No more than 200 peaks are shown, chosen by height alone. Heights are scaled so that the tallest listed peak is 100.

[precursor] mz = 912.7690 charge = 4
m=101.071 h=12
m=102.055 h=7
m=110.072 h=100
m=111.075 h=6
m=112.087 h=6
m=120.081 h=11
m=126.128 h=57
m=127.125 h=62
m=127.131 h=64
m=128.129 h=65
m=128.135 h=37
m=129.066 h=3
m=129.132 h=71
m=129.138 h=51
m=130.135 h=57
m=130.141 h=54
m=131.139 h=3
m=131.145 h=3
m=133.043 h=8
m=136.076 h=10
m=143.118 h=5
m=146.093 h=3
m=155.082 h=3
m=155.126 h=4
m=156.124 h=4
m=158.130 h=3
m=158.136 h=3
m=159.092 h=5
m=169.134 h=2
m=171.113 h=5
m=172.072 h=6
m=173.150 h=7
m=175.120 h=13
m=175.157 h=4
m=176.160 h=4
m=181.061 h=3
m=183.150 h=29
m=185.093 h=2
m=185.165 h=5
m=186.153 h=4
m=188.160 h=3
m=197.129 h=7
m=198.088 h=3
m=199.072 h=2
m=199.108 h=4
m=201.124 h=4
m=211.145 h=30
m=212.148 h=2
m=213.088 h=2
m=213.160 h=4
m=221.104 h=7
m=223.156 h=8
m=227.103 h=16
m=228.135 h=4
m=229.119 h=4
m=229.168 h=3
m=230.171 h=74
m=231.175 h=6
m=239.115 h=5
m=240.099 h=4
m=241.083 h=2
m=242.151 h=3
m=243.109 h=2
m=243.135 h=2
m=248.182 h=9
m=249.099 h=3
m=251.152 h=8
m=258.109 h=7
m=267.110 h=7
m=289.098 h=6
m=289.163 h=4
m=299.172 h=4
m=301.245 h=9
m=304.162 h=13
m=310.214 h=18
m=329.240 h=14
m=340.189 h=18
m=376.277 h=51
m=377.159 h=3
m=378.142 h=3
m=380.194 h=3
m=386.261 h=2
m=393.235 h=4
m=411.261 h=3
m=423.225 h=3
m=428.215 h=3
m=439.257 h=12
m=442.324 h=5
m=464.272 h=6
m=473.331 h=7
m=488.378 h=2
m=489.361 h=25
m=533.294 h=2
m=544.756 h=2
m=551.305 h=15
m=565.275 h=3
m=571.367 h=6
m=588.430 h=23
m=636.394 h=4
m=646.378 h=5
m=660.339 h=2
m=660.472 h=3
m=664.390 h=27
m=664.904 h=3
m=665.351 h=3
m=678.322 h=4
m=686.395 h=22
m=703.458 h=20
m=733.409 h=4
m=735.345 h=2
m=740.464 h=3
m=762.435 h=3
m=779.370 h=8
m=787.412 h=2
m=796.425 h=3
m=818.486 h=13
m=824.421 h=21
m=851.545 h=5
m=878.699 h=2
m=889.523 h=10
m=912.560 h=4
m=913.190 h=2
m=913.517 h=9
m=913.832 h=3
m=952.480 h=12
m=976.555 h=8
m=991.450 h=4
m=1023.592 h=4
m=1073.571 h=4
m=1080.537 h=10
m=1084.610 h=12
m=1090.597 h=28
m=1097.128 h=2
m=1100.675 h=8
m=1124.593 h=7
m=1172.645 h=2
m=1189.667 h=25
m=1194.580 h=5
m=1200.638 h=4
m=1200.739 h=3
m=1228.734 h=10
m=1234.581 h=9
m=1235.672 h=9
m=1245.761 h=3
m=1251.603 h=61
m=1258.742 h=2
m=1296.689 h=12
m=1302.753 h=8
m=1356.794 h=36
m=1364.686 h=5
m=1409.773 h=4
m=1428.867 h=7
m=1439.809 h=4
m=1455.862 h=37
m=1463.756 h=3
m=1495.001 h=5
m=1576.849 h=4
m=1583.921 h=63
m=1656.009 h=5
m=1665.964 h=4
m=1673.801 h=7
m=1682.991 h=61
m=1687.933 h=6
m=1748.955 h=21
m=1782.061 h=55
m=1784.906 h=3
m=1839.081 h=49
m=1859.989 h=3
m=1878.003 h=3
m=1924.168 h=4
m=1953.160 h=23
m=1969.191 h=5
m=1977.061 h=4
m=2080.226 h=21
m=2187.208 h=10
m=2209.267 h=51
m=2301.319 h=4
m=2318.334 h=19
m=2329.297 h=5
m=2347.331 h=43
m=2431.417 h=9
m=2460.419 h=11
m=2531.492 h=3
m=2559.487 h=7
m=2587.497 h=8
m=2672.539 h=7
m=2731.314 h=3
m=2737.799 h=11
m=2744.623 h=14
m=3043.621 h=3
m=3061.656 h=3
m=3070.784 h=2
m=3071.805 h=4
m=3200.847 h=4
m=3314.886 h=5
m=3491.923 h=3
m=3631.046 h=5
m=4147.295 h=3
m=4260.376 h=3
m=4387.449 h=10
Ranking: {"[TMT6plex]-VLEDGK[TMT6plex]QQVQVVGLQEHLVNSADDVIK[TMT6plex]": 0.99}
Modified residues: a TMT 6/10/11-plex tag on the N-terminus, a TMT 6/10/11-plex tag on K6 and a TMT 6/10/11-plex tag on K27; Molecular formula: C152[13C]12H274N39[15N]3O50; Explained intensity: 61%; Bond coverage: 24 of 26; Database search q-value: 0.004; Protein: Kinesin-like protein KIF2C (KIF2C, Q99661); Organism: Homo sapiens; Neutral mass: 3647.047 Da; Residues whose order the peaks leave open: G5-K6, L14-Q15
Ions assigned: y1+ at 376.277; y2+ at 489.361; y3+ at 588.430; y4+ at 703.458; y5+ at 818.486; y6+ at 889.523; y7+ at 976.555; y8+ at 1090.597; y9+ at 1189.667; y10+ at 1302.753; y11+ at 1439.809; b1+ at 329.240; b2+ at 442.324; b3+ at 571.367; b4+ at 686.395; b6+ at 1100.675; b7+ at 1228.734; b8+ at 1356.794; b9+ at 1455.862; b10+ at 1583.921; b11+ at 1682.991; b12+ at 1782.061; b13+ at 1839.081; b15+ at 2080.226; b16+ at 2209.267; b20+ at 2672.539; y8-NH3+ at 1073.571; y9-NH3+ at 1172.645; b11-NH3+ at 1665.964; b17-NH3+ at 2329.297; b24-NH3+ at 3043.621; a1+ at 301.245; a7+ at 1200.739; int. GL-CO at 143.118; int. GL at 171.113; int. LV-CO at 185.165; int. LV at 213.160; int. HL-CO at 223.156; int. QV at 228.135; int. EH-CO at 239.115; int. QE-H2O at 240.099; int. LQ at 242.151; int. LE at 243.135; int. EH-H2O at 249.099; int. HL at 251.152; int. QE at 258.109; int. EH at 267.110; int. GLQ at 299.172; int. EHL at 380.194; int. GLQE at 428.215; Q immonium at 101.071; E immonium at 102.055; H immonium at 110.072; intact tag at 230.171; reporter ion at 126.128; reporter ion at 127.125; reporter ion at 127.131; reporter ion at 128.129; reporter ion at 128.135; reporter ion at 129.132; reporter ion at 129.138; reporter ion at 130.135; reporter ion at 130.141; reporter ion at 131.139; reporter ion at 131.145; H immonium isotope at 111.075; intact tag isotope at 231.175

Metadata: The specimen is from Homo sapiens. Recorded for this sample: strain: iPSC line with NKX2-1 GFP and SFTPC tdTomato reporters; material: iPSC-derived alveolar epithelial type 2 cells; genotype: doxycycline-inducible KRAS G12D in AAVS1; extract: whole proteome; tmt mix: doxycycline vs vehicle. Cleavage enzyme: trypsin. The instrument used was Q Exactive HF-X. Note that fragments of known charge are reported as if singly charged.